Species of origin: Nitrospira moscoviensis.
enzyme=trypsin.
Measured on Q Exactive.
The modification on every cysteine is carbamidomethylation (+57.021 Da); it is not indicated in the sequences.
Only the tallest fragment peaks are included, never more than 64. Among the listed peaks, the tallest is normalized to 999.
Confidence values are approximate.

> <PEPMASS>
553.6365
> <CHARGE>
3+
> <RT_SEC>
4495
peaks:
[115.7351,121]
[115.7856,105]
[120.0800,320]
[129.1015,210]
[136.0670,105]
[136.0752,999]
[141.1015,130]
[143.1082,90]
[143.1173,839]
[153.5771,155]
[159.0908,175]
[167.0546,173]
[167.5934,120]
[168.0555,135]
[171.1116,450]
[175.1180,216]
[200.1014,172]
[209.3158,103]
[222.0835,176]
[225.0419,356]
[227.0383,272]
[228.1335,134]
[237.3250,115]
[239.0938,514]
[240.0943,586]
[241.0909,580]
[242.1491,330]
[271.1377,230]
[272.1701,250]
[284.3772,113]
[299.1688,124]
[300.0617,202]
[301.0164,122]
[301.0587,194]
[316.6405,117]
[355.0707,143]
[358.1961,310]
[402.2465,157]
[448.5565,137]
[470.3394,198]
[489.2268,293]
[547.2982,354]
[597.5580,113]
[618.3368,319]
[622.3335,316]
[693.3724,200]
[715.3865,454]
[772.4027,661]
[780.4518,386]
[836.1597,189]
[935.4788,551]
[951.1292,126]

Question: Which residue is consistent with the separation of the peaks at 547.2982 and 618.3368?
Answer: The residue mass of alanine (A) is 71.0371, which matches the gap of 71.0386.

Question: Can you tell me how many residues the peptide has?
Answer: It has 16 residues.

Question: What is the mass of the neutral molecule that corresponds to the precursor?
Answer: 1657.888 Da, i.e. (m/z − 1.00728) × 3.

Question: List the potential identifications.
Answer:
- GLAAAQVLYGPAFQPR (0.99)

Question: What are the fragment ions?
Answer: 120.0800 imm(F); 136.0752 imm(Y); 143.1173 a2; 171.1116 b2; 175.1180 y1; 200.1014 AQ internal; 228.1335 QV internal; 242.1491 b3; 271.1377 AAQ internal; 272.1701 y2; 299.1688 AQV internal; 358.1961 y6²⁺; 547.2982 y4; 618.3368 y5; 715.3865 y6; 772.4027 y7; 935.4788 y8

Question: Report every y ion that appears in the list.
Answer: y1, y2, y4, y5, y6, y7 and y8.

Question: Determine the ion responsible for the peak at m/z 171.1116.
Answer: mz=171.1116; ion=b2; description=the first 2 residues (GL), charge 1+

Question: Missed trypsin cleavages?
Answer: It has none.